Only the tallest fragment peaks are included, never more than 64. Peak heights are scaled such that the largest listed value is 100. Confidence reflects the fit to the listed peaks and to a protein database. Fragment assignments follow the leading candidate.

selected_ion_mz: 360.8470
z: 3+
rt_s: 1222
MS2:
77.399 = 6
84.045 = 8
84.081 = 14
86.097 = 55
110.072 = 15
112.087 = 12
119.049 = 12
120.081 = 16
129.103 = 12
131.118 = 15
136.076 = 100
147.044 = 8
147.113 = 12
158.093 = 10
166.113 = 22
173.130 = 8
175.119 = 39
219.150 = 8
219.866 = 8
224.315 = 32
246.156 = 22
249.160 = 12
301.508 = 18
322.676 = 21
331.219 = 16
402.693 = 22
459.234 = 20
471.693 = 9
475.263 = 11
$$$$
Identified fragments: 86.097 (Imm-L/I) | 112.087 (Imm-R-NH3) | 136.076 (Imm-Y) | 158.093 (y1-NH3) | 166.113 (y2²⁺) | 175.119 (y1) | 249.160 (a2) | 322.676 (y5²⁺) | 331.219 (y2) | 402.693 (y6²⁺) | 459.234 (y7²⁺)
Peptide candidates:
1. YLC[+57.0215]PTDRR - almost certain, 99%
Formula: C45H73N15O14S; Error: +0.9 ppm; Bonds covered: 5 of 7; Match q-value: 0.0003; Protein: MarR family transcriptional regulator (OGH68_18460, A0ABY6I8D1); Residues the ladder does not order: P4-D6

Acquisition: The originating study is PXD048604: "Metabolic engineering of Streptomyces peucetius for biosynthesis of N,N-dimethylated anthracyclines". Taxon: Streptomyces peucetius subsp. caesius. Protease used: trypsin. The instrument was Q Exactive HF, and the fragmentation method was HCD.